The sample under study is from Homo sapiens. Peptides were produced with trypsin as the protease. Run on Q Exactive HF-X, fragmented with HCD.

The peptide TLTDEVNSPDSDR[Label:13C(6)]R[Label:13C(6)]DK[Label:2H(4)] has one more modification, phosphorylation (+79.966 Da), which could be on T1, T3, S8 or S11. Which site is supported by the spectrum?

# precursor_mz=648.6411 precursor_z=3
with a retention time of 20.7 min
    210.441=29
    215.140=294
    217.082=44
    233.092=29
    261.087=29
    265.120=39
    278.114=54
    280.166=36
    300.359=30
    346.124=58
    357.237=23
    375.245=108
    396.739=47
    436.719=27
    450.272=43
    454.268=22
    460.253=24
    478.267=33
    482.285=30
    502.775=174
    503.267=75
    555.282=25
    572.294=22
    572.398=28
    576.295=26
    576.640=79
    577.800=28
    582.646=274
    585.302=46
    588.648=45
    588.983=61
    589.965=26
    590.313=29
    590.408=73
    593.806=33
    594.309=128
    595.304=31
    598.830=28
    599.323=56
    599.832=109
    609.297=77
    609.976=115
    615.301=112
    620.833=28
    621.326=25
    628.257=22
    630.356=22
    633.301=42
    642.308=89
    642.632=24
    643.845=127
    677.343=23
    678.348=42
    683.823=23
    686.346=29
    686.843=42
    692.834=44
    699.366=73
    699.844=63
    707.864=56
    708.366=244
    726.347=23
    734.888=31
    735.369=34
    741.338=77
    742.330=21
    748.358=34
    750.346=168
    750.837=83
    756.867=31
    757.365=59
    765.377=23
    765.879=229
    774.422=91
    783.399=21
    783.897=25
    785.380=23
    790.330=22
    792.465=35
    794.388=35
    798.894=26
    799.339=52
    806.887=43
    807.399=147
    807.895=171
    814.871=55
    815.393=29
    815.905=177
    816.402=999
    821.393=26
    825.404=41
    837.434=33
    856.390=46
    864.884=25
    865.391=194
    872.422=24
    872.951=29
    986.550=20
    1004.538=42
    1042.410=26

y6²⁺ at 396.739, y8²⁺ at 502.775 and y8 at 1004.538 can be explained by S8 but not by S11. When tested against y11²⁺ at 692.834, y12²⁺ at 757.365 and y13²⁺ at 814.871, the placement at S8 holds and the placement at T3 does not. There is a fit between b2 at 215.140, y12²⁺ at 757.365 and y14²⁺ at 865.391 and S8, and none between b2 at 215.140, y12²⁺ at 757.365 and y14²⁺ at 865.391 and T1. It sits on S8: TLTDEVNS[Phospho]PDSDR[Label:13C(6)]R[Label:13C(6)]DK[Label:2H(4)].

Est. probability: 0.99
Peak identities:
mz,ion
215.140,b2
217.082,int(TD)
346.124,int(TDE)
396.739,y6²⁺
502.775,y8²⁺
572.398,y4-H2O
590.408,y4
594.309,y10-H3PO4²⁺
642.632,p-H2O³⁺
643.845,y11-H3PO4²⁺
683.823,y11-H2O²⁺
692.834,y11²⁺
708.366,y12-H3PO4²⁺
748.358,y12-H2O²⁺
757.365,y12²⁺
765.879,y13-H3PO4²⁺
792.465,y6
814.871,y13²⁺
816.402,y14-H3PO4²⁺
856.390,y14-H2O²⁺
865.391,y14²⁺
872.951,y15-H3PO4²⁺
986.550,y8-H2O
1004.538,y8